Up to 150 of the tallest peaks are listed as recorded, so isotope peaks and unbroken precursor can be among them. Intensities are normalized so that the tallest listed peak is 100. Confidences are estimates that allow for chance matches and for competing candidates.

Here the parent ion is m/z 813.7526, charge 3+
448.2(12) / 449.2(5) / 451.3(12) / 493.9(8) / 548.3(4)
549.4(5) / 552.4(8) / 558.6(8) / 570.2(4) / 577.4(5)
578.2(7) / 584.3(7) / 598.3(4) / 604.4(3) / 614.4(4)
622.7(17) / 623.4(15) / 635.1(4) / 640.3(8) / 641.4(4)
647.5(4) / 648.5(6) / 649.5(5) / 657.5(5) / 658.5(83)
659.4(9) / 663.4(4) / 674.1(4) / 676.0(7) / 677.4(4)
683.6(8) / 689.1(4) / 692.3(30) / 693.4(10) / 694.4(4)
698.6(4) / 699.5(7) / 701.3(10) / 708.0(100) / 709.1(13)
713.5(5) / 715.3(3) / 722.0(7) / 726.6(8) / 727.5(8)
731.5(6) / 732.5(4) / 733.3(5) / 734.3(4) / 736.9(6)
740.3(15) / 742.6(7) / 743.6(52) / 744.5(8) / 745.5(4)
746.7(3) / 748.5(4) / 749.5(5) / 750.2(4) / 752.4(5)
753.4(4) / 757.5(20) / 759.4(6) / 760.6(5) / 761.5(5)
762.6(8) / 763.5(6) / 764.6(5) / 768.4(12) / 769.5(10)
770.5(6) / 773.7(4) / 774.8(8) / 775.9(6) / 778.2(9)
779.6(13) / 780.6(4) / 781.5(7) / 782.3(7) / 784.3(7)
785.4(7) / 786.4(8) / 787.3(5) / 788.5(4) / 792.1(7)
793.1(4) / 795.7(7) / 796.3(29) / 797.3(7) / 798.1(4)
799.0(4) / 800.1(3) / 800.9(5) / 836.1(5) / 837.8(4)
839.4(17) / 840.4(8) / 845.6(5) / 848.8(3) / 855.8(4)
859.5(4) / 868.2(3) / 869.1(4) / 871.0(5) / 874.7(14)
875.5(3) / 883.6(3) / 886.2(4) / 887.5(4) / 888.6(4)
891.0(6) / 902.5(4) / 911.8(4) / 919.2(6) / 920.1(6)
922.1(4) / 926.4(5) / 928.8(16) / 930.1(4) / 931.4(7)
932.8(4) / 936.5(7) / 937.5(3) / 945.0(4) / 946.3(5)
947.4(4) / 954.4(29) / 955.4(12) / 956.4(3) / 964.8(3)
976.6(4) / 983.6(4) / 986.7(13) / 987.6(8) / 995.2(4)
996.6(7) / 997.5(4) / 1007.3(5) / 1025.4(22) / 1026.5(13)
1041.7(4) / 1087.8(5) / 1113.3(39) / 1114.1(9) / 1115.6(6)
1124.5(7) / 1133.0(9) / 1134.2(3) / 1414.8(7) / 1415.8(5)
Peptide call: [TMTpro]-ILLDQVEEAVADFDEC[Carbamidomethyl]IR
Match confidence: 90%
Calculated monoisotopic mass: 2438.2324 Da
Intensity explained: 37%
Backbone bonds with an ion: 11 of 17
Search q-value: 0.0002
From protein: Mitochondrial import receptor subunit TOM70 (TOMM70, O94826)
Protein positions: 412-429
Matched peaks:
448.2  y3
449.2  y3 isotope
658.5  b9 2+
692.3  y5
693.4  y5 isotope
708.0  b10 2+
743.6  b11 2+
759.4  b4
839.4  y6
840.4  y6 isotope
874.7  b13 2+
887.5  b5
954.4  y7
955.4  y7 isotope
986.7  b6
987.6  b6 isotope
1025.4  y8
1026.5  y8 isotope
1115.6  b7
1124.5  y9
1133.0  b17 2+
1414.8  b10
1415.8  b10 isotope

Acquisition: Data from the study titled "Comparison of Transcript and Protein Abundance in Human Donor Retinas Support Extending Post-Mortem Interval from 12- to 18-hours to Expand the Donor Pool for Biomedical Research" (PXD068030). Species of origin: Homo sapiens. The sample: material: retina (macular punch inferior to fovea); mixed in multiplex: post-mortem interval 12 h and 18 h, 7 donors; fraction: high pH fraction 21% acetonitrile. The digest was prepared with trypsin. MS2 spectra: CID, acquired on Orbitrap Eclipse. MS2 resolution: low (0.5 m/z tolerance).